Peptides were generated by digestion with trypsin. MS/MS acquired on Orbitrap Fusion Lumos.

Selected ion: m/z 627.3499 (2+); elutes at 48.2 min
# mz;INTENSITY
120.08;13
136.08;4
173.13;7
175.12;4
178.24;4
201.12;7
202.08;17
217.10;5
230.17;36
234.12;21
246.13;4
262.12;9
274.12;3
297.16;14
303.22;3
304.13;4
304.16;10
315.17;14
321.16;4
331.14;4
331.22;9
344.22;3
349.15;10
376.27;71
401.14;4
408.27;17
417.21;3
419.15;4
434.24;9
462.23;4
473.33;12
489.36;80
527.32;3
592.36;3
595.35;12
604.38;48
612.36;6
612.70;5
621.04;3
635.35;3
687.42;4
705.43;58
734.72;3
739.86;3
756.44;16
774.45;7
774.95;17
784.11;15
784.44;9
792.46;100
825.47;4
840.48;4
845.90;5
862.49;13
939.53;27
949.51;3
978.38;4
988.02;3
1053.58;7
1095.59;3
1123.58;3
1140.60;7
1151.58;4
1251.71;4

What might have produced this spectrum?
ISNFSTDIK(+229.16)
Probability correct: 0.99
Alternative assignments: -

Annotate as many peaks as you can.
376.27	y1
489.36	y2
604.38	y3
705.43	y4
792.46	y5
939.53	y6
1053.58	y7
1140.60	y8
201.12	b2
315.17	b3
462.23	b4
687.42	y4-H2O
344.22	y4-H2O^2
774.45	y5-H2O
1123.58	y8-NH3
297.16	b3-H2O
173.13	a2
434.24	a4
202.08	SN internal
234.12	NF-CO internal
262.12	NF internal
331.14	SNF-H2O internal
349.15	SNF internal
120.08	Imm-F
230.17	intact tag

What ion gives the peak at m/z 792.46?
mz=792.46; ion=y5; description=the last 5 residues (STDIK), charge 1+

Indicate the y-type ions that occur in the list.
y1, y2, y3, y4, y5, y6, y7 and y8.

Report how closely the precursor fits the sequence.
m/z (calc) = 627.3506; error = -1.1 ppm.